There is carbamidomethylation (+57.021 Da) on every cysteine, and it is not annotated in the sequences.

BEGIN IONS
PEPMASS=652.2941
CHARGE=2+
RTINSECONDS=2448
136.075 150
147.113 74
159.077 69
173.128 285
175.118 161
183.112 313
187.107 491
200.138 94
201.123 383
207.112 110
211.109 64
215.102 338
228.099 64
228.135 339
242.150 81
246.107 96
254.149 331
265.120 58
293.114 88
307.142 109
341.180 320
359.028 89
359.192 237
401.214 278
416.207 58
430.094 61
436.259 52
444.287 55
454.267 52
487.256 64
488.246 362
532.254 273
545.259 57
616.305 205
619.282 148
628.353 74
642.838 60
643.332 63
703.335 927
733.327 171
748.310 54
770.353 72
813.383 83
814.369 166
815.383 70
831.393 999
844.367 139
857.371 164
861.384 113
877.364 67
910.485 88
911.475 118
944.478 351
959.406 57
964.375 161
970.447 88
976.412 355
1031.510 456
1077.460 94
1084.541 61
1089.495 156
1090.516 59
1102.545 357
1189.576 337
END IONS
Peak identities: 147.113 = y1; 307.142 = y2; 532.254 = y4; 619.282 = y5; 733.327 = y6; 861.384 = y7; 976.412 = y8; 1089.495 = y9; 215.102 = b2; 844.367 = y7-NH3; 187.107 = a2
Peptide candidates:
1. DVLDQNSPQCK - highly likely
Modifications: only the fixed ones
Theoretical neutral mass: 1302.5874 Da
Intensity explained: 20%
Bond coverage: 8 of 10
Measured neutral mass: 1302.574 Da

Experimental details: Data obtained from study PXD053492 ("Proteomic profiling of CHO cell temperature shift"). The sample is from Cricetulus griseus. The sample: strain: CHO-K1 (monoclonal antibody producing); material: cells; medium: SFM-II; treatment: 37 °C (no shift). Protein digestion was performed with trypsin. Acquired on Orbitrap Eclipse with HCD.